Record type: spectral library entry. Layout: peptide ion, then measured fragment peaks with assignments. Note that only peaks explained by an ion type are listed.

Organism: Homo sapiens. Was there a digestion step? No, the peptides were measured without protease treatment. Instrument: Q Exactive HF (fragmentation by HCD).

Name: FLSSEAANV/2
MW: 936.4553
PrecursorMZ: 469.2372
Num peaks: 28
72.08 100 imm. V
84.05 7 imm. E-18
86.10 66 imm. L/I
87.06 26 imm. N
102.06 9 imm. E
115.09 6 internal-AA-28
118.09 50 y1
120.08 66 imm. F
143.08 5 internal-AA
157.06 6 internal-SS-18
173.09 9 internal-EA-28
175.07 6 internal-SS
186.09 18 internal-AN
201.09 9 internal-EA
215.10 29 y2-17
217.08 7 internal-SE
232.13 26 y2
233.17 66 a2
261.16 24 b2
286.10 7 internal-SSE-18
288.12 8 internal-SEA
304.11 7 internal-SSE
348.19 5 b3
375.15 16 internal-SSEA
546.26 5 b5-18
564.27 5 b5
617.29 8 b6-18
635.30 6 b6
How sure: 99%

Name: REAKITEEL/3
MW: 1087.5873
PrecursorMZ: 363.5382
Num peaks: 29
84.05 22 imm. E-18
84.08 9 imm. K-17
86.10 100 imm. L/I
102.06 23 imm. E
132.10 40 y1
187.14 2 internal-IT-28
197.13 7 internal-IT-18
203.10 5 internal-TE-28
213.09 3 internal-TE-18
215.14 2 internal-IT
231.10 7 internal-TE
241.08 3 internal-EE-18
243.13 6 y2-18
259.09 2 internal-EE
286.15 2 b2
290.68 10 b5-18(2+)
299.69 2 b5(2+)
329.19 2 a3
341.21 4 b6-18(2+)
350.21 6 b6(2+)
357.19 9 b3
405.73 7 b7-18(2+)
414.73 3 b7(2+)
470.25 3 b8-18(2+)
485.28 7 b4
570.37 3 a5
598.37 3 b5
681.41 3 b6-18
699.42 2 b6
How sure: 99%

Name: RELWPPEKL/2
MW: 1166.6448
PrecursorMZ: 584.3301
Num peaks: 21
84.05 8 imm. E-18
84.08 38 imm. K-17
86.10 64 imm. L/I
102.06 14 imm. E
132.10 27 y1
243.17 7 y2-17
260.20 47 y2
293.16 12 b4(2+)
324.16 14 internal-PPE
337.19 6 internal-PEK-18
341.69 16 b5(2+)
355.20 16 internal-PEK
399.23 15 b3
452.25 37 internal-PPEK
486.29 11 y4
575.33 17 precursor-18(2+)
575.82 6 precursor-17(2+)
682.37 15 b5
880.47 39 a7
908.46 100 b7
1036.56 7 b8
How sure: 98%